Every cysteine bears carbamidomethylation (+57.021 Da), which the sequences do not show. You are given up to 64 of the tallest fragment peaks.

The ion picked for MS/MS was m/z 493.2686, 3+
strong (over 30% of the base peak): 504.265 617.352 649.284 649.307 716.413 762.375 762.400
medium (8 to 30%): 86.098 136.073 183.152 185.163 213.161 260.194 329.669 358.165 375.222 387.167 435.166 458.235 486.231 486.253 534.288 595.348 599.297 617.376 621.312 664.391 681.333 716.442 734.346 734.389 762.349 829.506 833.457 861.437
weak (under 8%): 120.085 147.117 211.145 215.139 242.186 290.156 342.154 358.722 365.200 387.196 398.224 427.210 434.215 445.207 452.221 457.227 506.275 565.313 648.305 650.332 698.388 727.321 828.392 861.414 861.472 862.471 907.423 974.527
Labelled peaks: 260.194: y2 +LK, 375.222: y3 +D, 504.265: y4 +E, 617.352: y5 +I, 716.413: y6 +V, 829.506: y7 +L, 387.167: b3 +DRD, 486.231: b4 +V, 649.284: b5 +Y, 762.375: b6 +L, 861.437: b7 +V, 974.527: b8 +I, 242.186: y2-H2O, 486.253: y4-H2O, 458.235: a4, 457.227: internal VIED, 86.098: imm(L/I), 136.073: imm(Y)
Suggested sequence: DRDVYLVIEDLK
P(correct): 0.99
Molecular formula: C66H108N16O22 | Mass error: +1.1 ppm | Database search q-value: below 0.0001 | Protein's organism: Homo sapiens | Observed mass: 1476.784 Da | Residues the ladder does not order: D1-D3, L11-K12

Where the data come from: The sample comes from Homo sapiens. The sample: material: induced pluripotent stem cells; strain: 32R1-P32. The protease used was trypsin. Instrument = TripleTOF 5600.